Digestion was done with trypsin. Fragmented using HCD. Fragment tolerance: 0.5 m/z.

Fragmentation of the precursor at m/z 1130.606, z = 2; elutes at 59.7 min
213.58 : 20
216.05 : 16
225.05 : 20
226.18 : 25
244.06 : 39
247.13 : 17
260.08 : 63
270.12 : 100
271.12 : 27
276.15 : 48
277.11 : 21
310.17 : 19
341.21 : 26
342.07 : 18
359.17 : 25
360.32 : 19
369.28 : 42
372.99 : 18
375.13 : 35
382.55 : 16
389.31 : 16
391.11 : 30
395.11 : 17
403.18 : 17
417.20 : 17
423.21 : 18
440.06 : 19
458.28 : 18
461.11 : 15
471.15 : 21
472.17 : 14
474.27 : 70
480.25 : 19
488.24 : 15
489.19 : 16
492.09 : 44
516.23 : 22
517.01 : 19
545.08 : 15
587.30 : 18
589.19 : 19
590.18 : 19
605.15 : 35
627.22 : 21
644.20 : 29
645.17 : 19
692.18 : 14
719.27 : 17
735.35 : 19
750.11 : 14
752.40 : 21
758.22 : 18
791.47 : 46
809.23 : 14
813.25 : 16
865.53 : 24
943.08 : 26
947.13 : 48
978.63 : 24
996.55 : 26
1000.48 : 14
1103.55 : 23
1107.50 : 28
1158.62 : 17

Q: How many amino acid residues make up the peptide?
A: It contains 19 residues.

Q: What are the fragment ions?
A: y2 +LK (260.08), y3 +V (359.17), y5 +ET (589.19), y7 +FE (865.53), y8 +L (978.63), y12++ (735.35), b3 +VGI (270.12), b4 +V (369.28), b5 +F (516.23), b6 +Q (644.20), b7 +F (791.47), b6-NH3 (627.22), b9-NH3 (1000.48), a5 (488.24), a4 or y3-H2O (341.21)

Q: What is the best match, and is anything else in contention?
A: VGIVFQFPEHQLFEETVLK (99%)

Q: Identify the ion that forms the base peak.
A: The peak at m/z 270.12 belongs to b3, i.e. the first 3 residues (VGI), charge 1+.

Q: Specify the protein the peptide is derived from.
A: Energy-coupling factor transporter ATP-binding protein EcfA2 (ecfAB, P70970), residues 74 to 92.

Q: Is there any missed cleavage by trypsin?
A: The peptide contains none.

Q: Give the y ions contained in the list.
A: y2, y3, y5, y7, y8 and y12.